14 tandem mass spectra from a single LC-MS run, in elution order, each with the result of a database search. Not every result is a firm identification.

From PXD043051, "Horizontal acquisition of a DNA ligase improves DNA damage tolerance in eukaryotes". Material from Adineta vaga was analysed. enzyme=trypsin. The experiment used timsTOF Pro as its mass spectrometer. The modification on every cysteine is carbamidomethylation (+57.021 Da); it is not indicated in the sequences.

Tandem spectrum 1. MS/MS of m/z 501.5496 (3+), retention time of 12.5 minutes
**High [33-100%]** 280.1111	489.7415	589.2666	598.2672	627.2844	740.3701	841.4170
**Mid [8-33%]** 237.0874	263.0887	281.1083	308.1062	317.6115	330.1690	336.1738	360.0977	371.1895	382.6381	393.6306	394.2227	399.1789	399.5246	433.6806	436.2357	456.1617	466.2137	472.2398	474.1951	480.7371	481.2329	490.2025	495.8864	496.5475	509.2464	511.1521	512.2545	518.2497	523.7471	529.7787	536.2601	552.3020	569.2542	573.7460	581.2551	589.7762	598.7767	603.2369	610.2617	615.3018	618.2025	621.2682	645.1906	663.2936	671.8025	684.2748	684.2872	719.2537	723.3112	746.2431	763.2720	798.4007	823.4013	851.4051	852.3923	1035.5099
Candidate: CFCGHTLDEHAR [99%]
Modifications: only the fixed ones
Formula: C61H91N21O20S2
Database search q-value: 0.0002
Identified fragments:
m/z 512.2545: y4
m/z 627.2844: y5 +D
m/z 740.3701: y6 +L
m/z 841.4170: y7 +T
m/z 489.7415: y8 2+ +H
m/z 518.2497: y9 2+ +G
m/z 598.2672: y10 2+ +C
m/z 399.1789: y10 3+
m/z 671.8025: y11 2+ +F
m/z 308.1062: b2 +CF
m/z 763.2720: b6
m/z 610.2617: y5-NH3
m/z 823.4013: y7-H2O
m/z 480.7371: y8-H2O 2+
m/z 481.2329: y8-NH3 2+
m/z 509.2464: y9-H2O 2+
m/z 589.2666: y10-H2O 2+
m/z 663.2936: y11-NH3 2+
m/z 280.1111: a2
m/z 330.1690: int(TLD)

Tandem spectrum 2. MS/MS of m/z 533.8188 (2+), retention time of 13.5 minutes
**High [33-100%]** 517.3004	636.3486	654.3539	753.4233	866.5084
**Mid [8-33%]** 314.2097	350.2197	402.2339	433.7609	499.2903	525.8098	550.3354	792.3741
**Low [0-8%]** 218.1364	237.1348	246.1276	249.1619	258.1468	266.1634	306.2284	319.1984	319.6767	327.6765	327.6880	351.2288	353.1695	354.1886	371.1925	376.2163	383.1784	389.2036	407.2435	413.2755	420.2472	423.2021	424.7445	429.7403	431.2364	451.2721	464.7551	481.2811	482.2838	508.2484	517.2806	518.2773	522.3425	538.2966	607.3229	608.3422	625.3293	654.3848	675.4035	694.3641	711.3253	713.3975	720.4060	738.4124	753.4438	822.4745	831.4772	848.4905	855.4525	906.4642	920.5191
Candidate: SILVHPTTAK [99%]
Modifications: none
Formula: C48H83N13O14
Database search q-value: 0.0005
Identified fragments:
m/z 319.1984: y3 +TAK
m/z 420.2472: y4 +T
m/z 517.3004: y5 +P
m/z 654.3539: y6 +H
m/z 327.6765: y6 2+
m/z 753.4233: y7 +V
m/z 866.5084: y8 +L
m/z 433.7609: y8 2+
m/z 314.2097: b3 +SIL
m/z 413.2755: b4 +V
m/z 550.3354: b5 +H
m/z 920.5191: b9
m/z 402.2339: y4-H2O
m/z 499.2903: y5-H2O
m/z 636.3486: y6-H2O
m/z 848.4905: y8-H2O
m/z 831.4772: b8-H2O
m/z 522.3425: a5
m/z 237.1348: int(VH)
m/z 350.2197: int(LVH)
m/z 371.1925: int(PTTA)

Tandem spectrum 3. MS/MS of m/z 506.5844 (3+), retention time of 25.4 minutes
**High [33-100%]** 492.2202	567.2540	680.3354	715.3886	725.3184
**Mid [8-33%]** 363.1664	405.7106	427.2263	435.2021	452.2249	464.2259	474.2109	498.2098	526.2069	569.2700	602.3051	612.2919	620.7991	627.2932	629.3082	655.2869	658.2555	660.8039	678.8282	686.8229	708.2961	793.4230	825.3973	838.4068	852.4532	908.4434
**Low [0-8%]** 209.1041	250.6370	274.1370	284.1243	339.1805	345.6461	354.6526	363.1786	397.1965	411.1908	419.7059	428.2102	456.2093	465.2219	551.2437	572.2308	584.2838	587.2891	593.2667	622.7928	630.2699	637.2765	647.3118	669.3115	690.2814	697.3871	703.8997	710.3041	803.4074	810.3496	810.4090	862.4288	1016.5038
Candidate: HKDTQDLLDNYR [50%]; else HKDTQDILDNYR [50%]
Identified fragments (best match):
m/z 452.2249: y3 +NYR
m/z 567.2540: y4 +D
m/z 284.1243: y4 2+
m/z 680.3354: y5 +L
m/z 793.4230: y6 +L
m/z 908.4434: y7 +D
m/z 569.2700: y9 2+ +TQ
m/z 725.3184: b6
m/z 363.1664: b6 2+
m/z 838.4068: b7 +L
m/z 419.7059: b7 2+
m/z 435.2021: y3-NH3
m/z 363.1786: b3-H2O
m/z 464.2259: b4-H2O
m/z 593.2667: b5-NH3
m/z 708.2961: b6-NH3
m/z 354.6526: b6-NH3 2+
m/z 411.1908: b7-NH3 2+
m/z 810.4090: a7

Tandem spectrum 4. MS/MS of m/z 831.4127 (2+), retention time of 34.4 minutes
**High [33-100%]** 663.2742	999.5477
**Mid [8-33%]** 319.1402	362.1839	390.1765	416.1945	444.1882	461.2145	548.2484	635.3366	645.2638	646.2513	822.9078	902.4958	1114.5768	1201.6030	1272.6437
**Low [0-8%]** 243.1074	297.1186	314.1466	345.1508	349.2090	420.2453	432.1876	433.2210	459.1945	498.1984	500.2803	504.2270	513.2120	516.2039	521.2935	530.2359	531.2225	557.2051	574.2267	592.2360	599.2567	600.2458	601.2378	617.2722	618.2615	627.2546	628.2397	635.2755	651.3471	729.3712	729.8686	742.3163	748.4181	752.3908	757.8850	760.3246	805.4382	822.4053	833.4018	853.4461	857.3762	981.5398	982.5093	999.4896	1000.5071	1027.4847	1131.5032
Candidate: FGNAASDPPGINTATTK [99%]
Modifications: none
Formula: C71H112N20O26
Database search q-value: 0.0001
Identified fragments:
m/z 349.2090: y3 +TTK
m/z 420.2453: y4 +A
m/z 521.2935: y5 +T
m/z 635.3366: y6 +N
m/z 748.4181: y7 +I
m/z 805.4382: y8 +G
m/z 902.4958: y9 +P
m/z 999.5477: y10 +P
m/z 500.2803: y10 2+
m/z 1114.5768: y11 +D
m/z 1201.6030: y12 +S
m/z 1272.6437: y13 +A
m/z 729.3712: y15 2+ +NA
m/z 757.8850: y16 2+ +G
m/z 319.1402: b3 +FGN
m/z 390.1765: b4 +A
m/z 461.2145: b5 +A
m/z 548.2484: b6 +S
m/z 663.2742: b7 +D
m/z 760.3246: b8 +P
m/z 857.3762: b9 +P
m/z 1027.4847: b11 +GI
m/z 981.5398: y10-H2O
m/z 982.5093: y10-NH3
m/z 444.1882: b5-NH3
m/z 530.2359: b6-H2O
m/z 531.2225: b6-NH3
m/z 645.2638: b7-H2O
m/z 646.2513: b7-NH3
m/z 742.3163: b8-H2O
m/z 362.1839: a4
m/z 433.2210: a5
m/z 635.2755: a7
m/z 999.4896: a11
m/z 822.4053: precursor-H2O 2+
m/z 822.9078: precursor-NH3 2+
m/z 243.1074: int(GNA)
m/z 314.1466: int(GNAA)

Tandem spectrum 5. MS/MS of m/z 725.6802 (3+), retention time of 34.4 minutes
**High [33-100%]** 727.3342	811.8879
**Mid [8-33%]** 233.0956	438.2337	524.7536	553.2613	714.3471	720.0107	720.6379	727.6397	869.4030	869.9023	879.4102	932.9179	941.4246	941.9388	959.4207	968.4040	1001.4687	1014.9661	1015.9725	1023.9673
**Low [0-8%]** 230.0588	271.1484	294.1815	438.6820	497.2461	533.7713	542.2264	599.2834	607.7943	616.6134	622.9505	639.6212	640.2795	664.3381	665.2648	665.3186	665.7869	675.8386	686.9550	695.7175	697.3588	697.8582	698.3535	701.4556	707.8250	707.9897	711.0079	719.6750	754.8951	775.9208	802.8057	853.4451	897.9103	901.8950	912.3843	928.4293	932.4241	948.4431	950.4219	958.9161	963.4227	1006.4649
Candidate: RNPERPWETQVNDDGSFK [90%]
Modifications: none
Formula: C93H139N29O32
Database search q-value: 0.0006
Identified fragments:
m/z 294.1815: y2 +FK
m/z 438.2337: y4 +GS
m/z 553.2613: y5 +D
m/z 271.1484: b2 +RN
m/z 497.2461: b4 +PE
m/z 697.3588: b11 2+
m/z 811.8879: b13 2+ +ND
m/z 869.4030: b14 2+ +D
m/z 897.9103: b15 2+ +G
m/z 941.4246: b16 2+ +S
m/z 1014.9661: b17 2+ +F
m/z 524.7536: b8-NH3 2+
m/z 932.4241: b16-H2O 2+
m/z 932.9179: b16-NH3 2+
m/z 719.6750: precursor-H2O 3+
m/z 720.0107: precursor-NH3 3+
m/z 697.8582: b11 2+ isotope
m/z 698.3535: b11 2+ 2nd isotope
m/z 869.9023: b14 2+ isotope

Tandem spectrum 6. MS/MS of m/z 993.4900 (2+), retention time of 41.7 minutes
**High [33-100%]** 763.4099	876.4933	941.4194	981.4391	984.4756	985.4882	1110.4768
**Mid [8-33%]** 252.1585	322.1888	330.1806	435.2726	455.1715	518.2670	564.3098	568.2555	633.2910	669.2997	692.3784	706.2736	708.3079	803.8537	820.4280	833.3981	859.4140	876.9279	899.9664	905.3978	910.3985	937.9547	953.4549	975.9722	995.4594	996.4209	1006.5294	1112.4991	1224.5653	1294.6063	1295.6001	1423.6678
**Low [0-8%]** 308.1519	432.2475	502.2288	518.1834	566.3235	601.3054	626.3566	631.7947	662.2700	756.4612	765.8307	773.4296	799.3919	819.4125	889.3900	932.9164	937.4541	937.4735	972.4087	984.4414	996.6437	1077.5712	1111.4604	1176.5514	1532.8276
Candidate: LHAIEQAIEANYDSQQR [99%]
Modifications: none
Formula: C84H132N26O30
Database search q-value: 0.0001
Identified fragments:
m/z 518.2670: y4
m/z 633.2910: y5 +D
m/z 910.3985: y7 +NY
m/z 981.4391: y8 +A
m/z 1110.4768: y9 +E
m/z 1294.6063: y11 +AI
m/z 322.1888: b3 +LHA
m/z 435.2726: b4 +I
m/z 564.3098: b5 +E
m/z 692.3784: b6 +Q
m/z 763.4099: b7 +A
m/z 876.4933: b8 +I
m/z 859.4140: y15-H2O 2+
m/z 833.3981: b15-H2O 2+
m/z 984.4756: precursor-H2O 2+
m/z 1295.6001: y11 isotope

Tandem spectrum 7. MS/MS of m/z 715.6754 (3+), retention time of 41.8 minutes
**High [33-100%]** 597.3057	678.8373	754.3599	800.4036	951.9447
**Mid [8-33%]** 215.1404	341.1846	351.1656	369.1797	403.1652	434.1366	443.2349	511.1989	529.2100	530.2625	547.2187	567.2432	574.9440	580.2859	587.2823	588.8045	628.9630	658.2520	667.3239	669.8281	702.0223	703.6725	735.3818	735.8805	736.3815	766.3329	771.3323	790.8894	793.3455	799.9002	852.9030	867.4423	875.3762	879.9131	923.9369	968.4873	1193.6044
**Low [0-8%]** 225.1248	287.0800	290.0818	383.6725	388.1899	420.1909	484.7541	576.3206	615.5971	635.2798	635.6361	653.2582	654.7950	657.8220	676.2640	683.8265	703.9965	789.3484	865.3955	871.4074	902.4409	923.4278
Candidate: ELGSCEIYPQTLSHSPNGR [99%]
Modifications: only the fixed ones
Formula: C90H141N27O32S
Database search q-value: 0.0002
Identified fragments:
m/z 443.2349: y4
m/z 530.2625: y5 +S
m/z 667.3239: y6 +H
m/z 754.3599: y7 +S
m/z 867.4423: y8 +L
m/z 968.4873: y9 +T
m/z 484.7541: y9 2+
m/z 1193.6044: y11 +PQ
m/z 597.3057: y11 2+
m/z 678.8373: y12 2+ +Y
m/z 735.3818: y13 2+ +I
m/z 799.9002: y14 2+ +E
m/z 879.9131: y15 2+ +C
m/z 923.4278: y16 2+ +S
m/z 951.9447: y17 2+ +G
m/z 547.2187: b5
m/z 676.2640: b6 +E
m/z 789.3484: b7 +I
m/z 669.8281: y12-H2O 2+
m/z 790.8894: y14-H2O 2+
m/z 871.4074: y15-NH3 2+
m/z 225.1248: b2-H2O
m/z 369.1797: b4-H2O
m/z 529.2100: b5-H2O
m/z 658.2520: b6-H2O
m/z 771.3323: b7-H2O
m/z 215.1404: a2
m/z 290.0818: int(CE)
m/z 403.1652: int(CEI)
m/z 434.1366: int(GSCE)
m/z 735.8805: y13 2+ isotope
m/z 736.3815: y13 2+ 2nd isotope
m/z 800.4036: y14 2+ isotope
m/z 923.9369: y16 2+ isotope

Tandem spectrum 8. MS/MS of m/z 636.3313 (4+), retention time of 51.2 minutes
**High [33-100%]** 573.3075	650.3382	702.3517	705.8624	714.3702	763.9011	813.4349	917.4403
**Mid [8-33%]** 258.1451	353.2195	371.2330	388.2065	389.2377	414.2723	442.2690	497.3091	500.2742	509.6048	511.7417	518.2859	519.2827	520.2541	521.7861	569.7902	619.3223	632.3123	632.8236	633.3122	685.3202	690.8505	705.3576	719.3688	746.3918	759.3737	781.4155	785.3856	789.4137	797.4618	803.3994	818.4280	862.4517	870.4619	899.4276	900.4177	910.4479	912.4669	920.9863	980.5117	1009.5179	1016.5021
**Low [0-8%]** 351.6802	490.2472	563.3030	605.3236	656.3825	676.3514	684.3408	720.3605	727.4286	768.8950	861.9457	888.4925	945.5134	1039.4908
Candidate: KLEAMETNVVQYRPHIDELEK [99%]
Modifications: none
Formula: C111H180N30O36S
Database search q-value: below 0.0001
Identified fragments:
m/z 389.2377: y3 +LEK
m/z 518.2859: y4 +E
m/z 633.3122: y5 +D
m/z 746.3918: y6 +I
m/z 980.5117: y8 +PH
m/z 650.3382: y10 2+ +YR
m/z 714.3702: y11 2+ +Q
m/z 763.9011: y12 2+ +V
m/z 509.6048: y12 3+
m/z 813.4349: y13 2+ +V
m/z 870.4619: y14 2+ +N
m/z 920.9863: y15 2+ +T
m/z 371.2330: b3 +KLE
m/z 442.2690: b4 +A
m/z 573.3075: b5 +M
m/z 702.3517: b6 +E
m/z 351.6802: b6 2+
m/z 803.3994: b7 +T
m/z 917.4403: b8 +N
m/z 1016.5021: b9 +V
m/z 258.1451: y2-H2O
m/z 500.2742: y4-H2O
m/z 705.3576: y11-H2O 2+
m/z 705.8624: y11-NH3 2+
m/z 861.9457: y14-NH3 2+
m/z 912.4669: y15-NH3 2+
m/z 353.2195: b3-H2O
m/z 684.3408: b6-H2O
m/z 685.3202: b6-NH3
m/z 785.3856: b7-H2O
m/z 899.4276: b8-H2O
m/z 900.4177: b8-NH3
m/z 414.2723: a4
m/z 862.4517: y14-NH3 2+ isotope

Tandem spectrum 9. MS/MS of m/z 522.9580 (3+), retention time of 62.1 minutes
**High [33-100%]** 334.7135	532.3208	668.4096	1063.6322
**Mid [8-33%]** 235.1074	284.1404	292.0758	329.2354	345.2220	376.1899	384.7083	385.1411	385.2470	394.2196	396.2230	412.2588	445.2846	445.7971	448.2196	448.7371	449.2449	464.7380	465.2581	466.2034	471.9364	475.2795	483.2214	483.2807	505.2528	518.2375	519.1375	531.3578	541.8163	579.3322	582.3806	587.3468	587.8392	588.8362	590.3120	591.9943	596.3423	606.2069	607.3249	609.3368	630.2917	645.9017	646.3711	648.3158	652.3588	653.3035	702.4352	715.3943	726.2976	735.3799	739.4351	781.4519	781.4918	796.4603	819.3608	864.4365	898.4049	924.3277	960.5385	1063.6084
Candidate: LDFQPGQLHLGTLK [90%]
Modifications: none
Formula: C72H115N19O20
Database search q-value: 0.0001
Identified fragments:
m/z 531.3578: y5
m/z 668.4096: y6 +H
m/z 334.7135: y6 2+
m/z 781.4918: y7 +L
m/z 1063.6322: y10 +PGQ
m/z 532.3208: y10 2+
m/z 596.3423: y11 2+ +Q
m/z 376.1899: b3 +LDF
m/z 475.2795: y9-NH3 2+
m/z 587.3468: y11-H2O 2+
m/z 587.8392: y11-NH3 2+
m/z 385.2470: int(LGTL)
m/z 646.3711: int(PGQLHL)

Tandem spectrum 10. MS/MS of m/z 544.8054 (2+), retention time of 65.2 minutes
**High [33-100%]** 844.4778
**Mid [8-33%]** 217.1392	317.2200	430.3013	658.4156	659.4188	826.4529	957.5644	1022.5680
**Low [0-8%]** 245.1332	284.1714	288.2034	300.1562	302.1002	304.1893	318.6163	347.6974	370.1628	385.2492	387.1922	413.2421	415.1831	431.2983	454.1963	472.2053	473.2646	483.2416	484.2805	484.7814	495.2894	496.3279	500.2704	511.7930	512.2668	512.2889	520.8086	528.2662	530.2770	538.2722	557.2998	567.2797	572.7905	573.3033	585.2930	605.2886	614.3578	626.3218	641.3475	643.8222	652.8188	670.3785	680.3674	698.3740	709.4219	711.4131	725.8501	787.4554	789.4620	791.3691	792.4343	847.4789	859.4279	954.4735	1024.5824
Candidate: MIGEDLIGLK [99%]
Modifications: none
Formula: C48H85N11O15S
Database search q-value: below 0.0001
Identified fragments:
m/z 317.2200: y3 +GLK
m/z 430.3013: y4 +I
m/z 658.4156: y6 +DL
m/z 787.4554: y7 +E
m/z 844.4778: y8 +G
m/z 957.5644: y9 +I
m/z 245.1332: b2 +MI
m/z 217.1392: a2
m/z 300.1562: int(IGE)
m/z 302.1002: int(GED)
m/z 415.1831: int(IGED)

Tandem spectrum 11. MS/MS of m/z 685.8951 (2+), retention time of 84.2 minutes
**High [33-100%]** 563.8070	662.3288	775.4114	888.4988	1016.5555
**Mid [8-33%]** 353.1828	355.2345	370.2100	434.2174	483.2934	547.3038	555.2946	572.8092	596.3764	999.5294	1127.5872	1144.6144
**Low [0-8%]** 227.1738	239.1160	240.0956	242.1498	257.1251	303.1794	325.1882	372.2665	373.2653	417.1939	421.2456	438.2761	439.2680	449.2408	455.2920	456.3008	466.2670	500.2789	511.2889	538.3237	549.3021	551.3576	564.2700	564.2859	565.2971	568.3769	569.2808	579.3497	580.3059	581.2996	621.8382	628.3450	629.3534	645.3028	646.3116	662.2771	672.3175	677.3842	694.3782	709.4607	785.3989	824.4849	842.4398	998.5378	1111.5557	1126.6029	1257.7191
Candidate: QLQLLLDDRTR [98%]
Modifications: none
Formula: C58H103N19O19
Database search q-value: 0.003
Identified fragments:
m/z 547.3038: y4
m/z 662.3288: y5 +D
m/z 775.4114: y6 +L
m/z 888.4988: y7 +L
m/z 242.1498: b2 +QL
m/z 370.2100: b3 +Q
m/z 483.2934: b4 +L
m/z 596.3764: b5 +L
m/z 709.4607: b6 +L
m/z 824.4849: b7 +D
m/z 645.3028: y5-NH3
m/z 353.1828: b3-NH3
m/z 466.2670: b4-NH3
m/z 579.3497: b5-NH3
m/z 677.3842: precursor-NH3 2+
m/z 227.1738: int(LL)
m/z 355.2345: int(LQL)

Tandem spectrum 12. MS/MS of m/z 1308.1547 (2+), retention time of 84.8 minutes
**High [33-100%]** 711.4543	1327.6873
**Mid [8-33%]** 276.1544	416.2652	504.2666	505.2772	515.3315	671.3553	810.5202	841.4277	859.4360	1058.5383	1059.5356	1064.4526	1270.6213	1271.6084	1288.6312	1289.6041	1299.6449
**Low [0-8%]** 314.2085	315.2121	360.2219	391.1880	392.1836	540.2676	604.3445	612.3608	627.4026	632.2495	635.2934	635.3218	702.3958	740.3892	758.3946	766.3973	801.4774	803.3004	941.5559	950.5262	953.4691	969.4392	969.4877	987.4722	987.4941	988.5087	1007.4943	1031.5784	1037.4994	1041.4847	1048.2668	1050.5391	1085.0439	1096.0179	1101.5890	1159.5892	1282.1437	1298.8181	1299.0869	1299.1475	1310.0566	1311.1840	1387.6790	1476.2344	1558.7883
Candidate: SILIDESTQATEPECMVPVVLGAR [99%]
Modifications: only the fixed ones
Formula: C111H187N29O39S2
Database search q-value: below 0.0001
Identified fragments:
m/z 416.2652: y4
m/z 515.3315: y5 +V
m/z 711.4543: y7 +PV
m/z 810.5202: y8 +V
m/z 941.5559: y9 +M
m/z 1101.5890: y10 +C
m/z 1327.6873: y12 +PE
m/z 1037.4994: y19 2+
m/z 314.2085: b3 +SIL
m/z 671.3553: b6 +IDE
m/z 758.3946: b7 +S
m/z 859.4360: b8 +T
m/z 987.4941: b9 +Q
m/z 1058.5383: b10 +A
m/z 1159.5892: b11 +T
m/z 1288.6312: b12 +E
m/z 740.3892: b7-H2O
m/z 841.4277: b8-H2O
m/z 969.4877: b9-H2O
m/z 1270.6213: b12-H2O
m/z 1271.6084: b12-NH3
m/z 1299.1475: precursor-H2O 2+
m/z 1299.6449: precursor-NH3 2+
m/z 1059.5356: b10 isotope

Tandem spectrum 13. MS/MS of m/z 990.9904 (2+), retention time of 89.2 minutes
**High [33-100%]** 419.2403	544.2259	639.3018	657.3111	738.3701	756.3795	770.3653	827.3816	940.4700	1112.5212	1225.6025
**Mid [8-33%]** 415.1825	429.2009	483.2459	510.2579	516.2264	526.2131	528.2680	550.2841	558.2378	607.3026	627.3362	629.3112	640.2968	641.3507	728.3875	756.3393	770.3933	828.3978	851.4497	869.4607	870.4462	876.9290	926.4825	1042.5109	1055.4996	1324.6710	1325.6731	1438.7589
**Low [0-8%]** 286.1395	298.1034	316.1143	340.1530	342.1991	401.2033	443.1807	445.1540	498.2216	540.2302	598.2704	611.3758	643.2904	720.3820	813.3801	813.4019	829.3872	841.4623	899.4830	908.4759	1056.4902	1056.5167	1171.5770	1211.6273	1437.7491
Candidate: EVEGELVLGDIGYGMPFR [99%]
Modifications: none
Formula: C89H137N21O28S
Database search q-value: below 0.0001
Identified fragments:
m/z 419.2403: y3 +PFR
m/z 550.2841: y4 +M
m/z 607.3026: y5 +G
m/z 770.3653: y6 +Y
m/z 827.3816: y7 +G
m/z 940.4700: y8 +I
m/z 1055.4996: y9 +D
m/z 1112.5212: y10 +G
m/z 1225.6025: y11 +L
m/z 1324.6710: y12 +V
m/z 1437.7491: y13 +L
m/z 876.9290: y16 2+ +EGE
m/z 415.1825: b4
m/z 544.2259: b5 +E
m/z 657.3111: b6 +L
m/z 756.3795: b7 +V
m/z 869.4607: b8 +L
m/z 926.4825: b9 +G
m/z 340.1530: b3-H2O
m/z 526.2131: b5-H2O
m/z 639.3018: b6-H2O
m/z 738.3701: b7-H2O
m/z 851.4497: b8-H2O
m/z 908.4759: b9-H2O
m/z 516.2264: a5
m/z 629.3112: a6
m/z 728.3875: a7
m/z 841.4623: a8
m/z 286.1395: int(VEG)
m/z 298.1034: int(EGE-H2O)
m/z 316.1143: int(EGE)
m/z 429.2009: int(EGEL)
m/z 1325.6731: y12 isotope
m/z 1438.7589: y13 isotope

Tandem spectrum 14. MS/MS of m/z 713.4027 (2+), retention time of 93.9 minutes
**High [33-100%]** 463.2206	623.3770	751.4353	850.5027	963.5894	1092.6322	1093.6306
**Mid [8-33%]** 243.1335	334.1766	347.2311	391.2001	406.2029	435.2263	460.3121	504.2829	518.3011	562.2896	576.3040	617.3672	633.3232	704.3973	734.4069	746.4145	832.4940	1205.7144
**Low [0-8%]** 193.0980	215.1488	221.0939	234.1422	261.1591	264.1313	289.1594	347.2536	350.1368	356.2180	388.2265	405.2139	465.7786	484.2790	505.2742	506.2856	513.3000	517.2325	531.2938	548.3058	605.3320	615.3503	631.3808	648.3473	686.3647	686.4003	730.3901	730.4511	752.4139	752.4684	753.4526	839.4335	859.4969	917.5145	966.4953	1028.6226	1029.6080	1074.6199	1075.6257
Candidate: GYLEIVQYLISK [99%]
Modifications: none
Formula: C68H108N14O19
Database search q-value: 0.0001
Identified fragments:
m/z 234.1422: y2 +SK
m/z 347.2311: y3 +I
m/z 460.3121: y4 +L
m/z 623.3770: y5 +Y
m/z 751.4353: y6 +Q
m/z 850.5027: y7 +V
m/z 963.5894: y8 +I
m/z 1092.6322: y9 +E
m/z 1205.7144: y10 +L
m/z 221.0939: b2 +GY
m/z 334.1766: b3 +L
m/z 463.2206: b4 +E
m/z 576.3040: b5 +I
m/z 966.4953: b8 +VQY
m/z 734.4069: y6-NH3
m/z 832.4940: y7-H2O
m/z 1074.6199: y9-H2O
m/z 193.0980: a2
m/z 435.2263: a4
m/z 548.3058: a5
m/z 704.3973: precursor-H2O 2+
m/z 243.1335: int(LE)
m/z 356.2180: int(LEI)
m/z 391.2001: int(VQY)
m/z 405.2139: int(QYL)
m/z 504.2829: int(IVQY)
m/z 518.3011: int(QYLI)
m/z 1093.6306: y9 isotope